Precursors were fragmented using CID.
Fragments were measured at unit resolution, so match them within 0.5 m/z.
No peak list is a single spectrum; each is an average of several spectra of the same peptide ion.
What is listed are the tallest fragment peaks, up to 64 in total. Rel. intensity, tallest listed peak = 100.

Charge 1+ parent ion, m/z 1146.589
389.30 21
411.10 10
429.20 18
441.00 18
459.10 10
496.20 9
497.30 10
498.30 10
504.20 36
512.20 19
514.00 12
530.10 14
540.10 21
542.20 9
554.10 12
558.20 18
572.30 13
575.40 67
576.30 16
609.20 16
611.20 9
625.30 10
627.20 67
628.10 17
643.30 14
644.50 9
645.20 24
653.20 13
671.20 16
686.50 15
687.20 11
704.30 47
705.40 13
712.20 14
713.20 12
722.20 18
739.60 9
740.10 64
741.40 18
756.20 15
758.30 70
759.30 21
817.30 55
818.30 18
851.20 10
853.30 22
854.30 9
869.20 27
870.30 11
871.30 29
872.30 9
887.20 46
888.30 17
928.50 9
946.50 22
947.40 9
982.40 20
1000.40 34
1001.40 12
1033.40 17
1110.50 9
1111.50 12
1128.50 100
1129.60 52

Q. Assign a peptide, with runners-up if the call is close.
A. ISEIEADLEK (confidence 0.99)

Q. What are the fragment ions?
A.
- 1128.50: precursor-H2O
- 758.30: b7
- 575.40: y5
- 740.10: b7-H2O
- 817.30: y7
- 704.30: y6
- 504.20: y4
- 1000.40: b9
- 871.30: b8
- 946.50: y8
- 853.30: b8-H2O
- 759.30: b7 13C
- 389.30: y3
- 982.40: b9-H2O
- 818.30: y7 13C
- 1033.40: y9
- 576.30: y5 13C
- 643.30: b6
- 572.30: b5
- 705.40: y6 13C
- 1001.40: b9 13C
- 554.10: b5-H2O
- 625.30: b6-H2O
- 872.30: b8 13C
- 928.50: y8-H2O
- 947.40: y8 13C
- 854.30: b8-H2O 13C